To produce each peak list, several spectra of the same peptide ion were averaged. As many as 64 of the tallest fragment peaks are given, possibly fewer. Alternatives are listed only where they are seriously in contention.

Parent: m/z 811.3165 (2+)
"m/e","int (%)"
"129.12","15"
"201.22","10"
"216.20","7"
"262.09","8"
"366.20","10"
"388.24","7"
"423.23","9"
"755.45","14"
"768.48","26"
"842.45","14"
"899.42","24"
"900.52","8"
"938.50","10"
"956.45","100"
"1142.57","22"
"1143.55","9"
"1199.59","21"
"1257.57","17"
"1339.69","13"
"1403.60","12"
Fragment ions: 129.12 y1-H2O; 201.22 b2-H2O; 216.20 y2-H2O; 366.20 b3; 423.23 b4; 755.45 y7; 842.45 y8; 899.42 y9; 900.52 y9 13C; 938.50 y10-H2O; 956.45 y10; 1142.57 y11; 1143.55 y11 13C; 1199.59 y12; 1403.60 y14
Sequence: AM(ox)M(ox)GGWGGSDGYEGSK
How sure: confident
PTMs: oxidation on M2 and oxidation on M3 | Molecular formula: C66H96N18O26S2 | Matched intensity: 80% | Backbone bonds with an ion: 8 of 15 | Residues the ladder does not order: A1-M2, D10-K16

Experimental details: Sample origin: Zea mays. The spectra were recorded with HCD fragmentation. Fragment masses are of low resolution, good to about 0.5 m/z.